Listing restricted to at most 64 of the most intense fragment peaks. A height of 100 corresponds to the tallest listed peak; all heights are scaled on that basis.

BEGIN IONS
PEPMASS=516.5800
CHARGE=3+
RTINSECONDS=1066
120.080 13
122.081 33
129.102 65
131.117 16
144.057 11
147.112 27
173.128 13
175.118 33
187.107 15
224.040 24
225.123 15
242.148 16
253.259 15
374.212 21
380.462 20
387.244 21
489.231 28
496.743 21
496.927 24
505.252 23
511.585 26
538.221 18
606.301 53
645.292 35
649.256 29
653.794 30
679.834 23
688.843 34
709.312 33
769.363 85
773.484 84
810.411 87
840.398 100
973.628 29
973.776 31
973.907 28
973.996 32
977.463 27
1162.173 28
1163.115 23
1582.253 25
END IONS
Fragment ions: y1 +R = 175.118, y3 +AQ = 374.212, y4 +M = 505.252, y5 +T = 606.301, y6 +Y = 769.363, y7 +A = 840.398, y8 +H = 977.463, y8++ = 489.231, y11++ +EAE = 653.794, b2 +LQ = 242.148, y12-NH3++ = 709.312, b2-NH3 = 225.123
Best candidate: LQEAEHAYTMAQR
Confidence: secure, 99%
Modifications: none; Theoretical neutral mass: 1546.7198 Da; Precursor mass error: -1.1 ppm; Matched intensity: 35%; Source protein: Intraflagellar transport protein 172 (SS50377_13884, V6LNU0); Protein positions: 1309-1321; Taxon: Spironucleus salmonicida

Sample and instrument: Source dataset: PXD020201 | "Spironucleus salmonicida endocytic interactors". Species: Spironucleus salmonicida. Native anti-HA co-immunoprecipitation from wild-type and HA-CHC transgenic S. salmonicida trophozoites without cross-linking; SDS-PAGE, Instant blue staining, in-gel trypsin digestion; label-free LC-MS/MS on Orbitrap Fusion Lumos; Scaffold spectral-count filtering. Recorded for this sample: extract: native anti-HA co-immunoprecipitation eluate. The digestion used trypsin. Measured on Orbitrap Fusion Lumos.